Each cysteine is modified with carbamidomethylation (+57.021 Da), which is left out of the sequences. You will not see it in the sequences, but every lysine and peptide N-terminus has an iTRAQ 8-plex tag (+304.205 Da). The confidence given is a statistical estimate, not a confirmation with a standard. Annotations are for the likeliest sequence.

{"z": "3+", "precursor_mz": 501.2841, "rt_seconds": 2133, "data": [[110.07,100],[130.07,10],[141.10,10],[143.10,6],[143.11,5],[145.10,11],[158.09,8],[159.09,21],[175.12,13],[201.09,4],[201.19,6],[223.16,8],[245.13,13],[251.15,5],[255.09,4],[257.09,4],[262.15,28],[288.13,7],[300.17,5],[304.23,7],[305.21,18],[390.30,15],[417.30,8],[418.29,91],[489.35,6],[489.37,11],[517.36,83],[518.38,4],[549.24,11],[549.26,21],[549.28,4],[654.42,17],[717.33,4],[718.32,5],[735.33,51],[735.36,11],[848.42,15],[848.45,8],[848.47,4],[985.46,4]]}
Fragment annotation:
175.12 → y1
262.15 → y2
549.26 → y5
735.33 → y6
848.42 → y7
418.29 → b1
517.36 → b2
654.42 → b3
158.09 → y1-NH3
245.13 → y2-NH3
717.33 → y6-H2O
718.32 → y6-NH3
390.30 → a1
489.37 → a2
223.16 → internal HL-CO
251.15 → internal HL
300.17 → internal LW
110.07 → imm H
159.09 → imm W
305.21 → intact tag
Candidates, best first:
1. LVHLWSAESR	very high
Mods: only the fixed ones; Monoisotopic mass: 1500.8356 Da; Source protein: EMAP like 2 (EML2, A0ABI8AKQ9); Organism: Felis catus; Precursor neutral mass: 1500.830 Da; Residues whose order the peaks leave open: S6-E8

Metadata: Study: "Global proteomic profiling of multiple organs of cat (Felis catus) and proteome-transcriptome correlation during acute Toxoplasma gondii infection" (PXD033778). The sample was obtained from Felis catus. Conditions of this sample: time: 7 days post-infection. Protease: trypsin. For these measurements the instrument was TripleTOF 5600.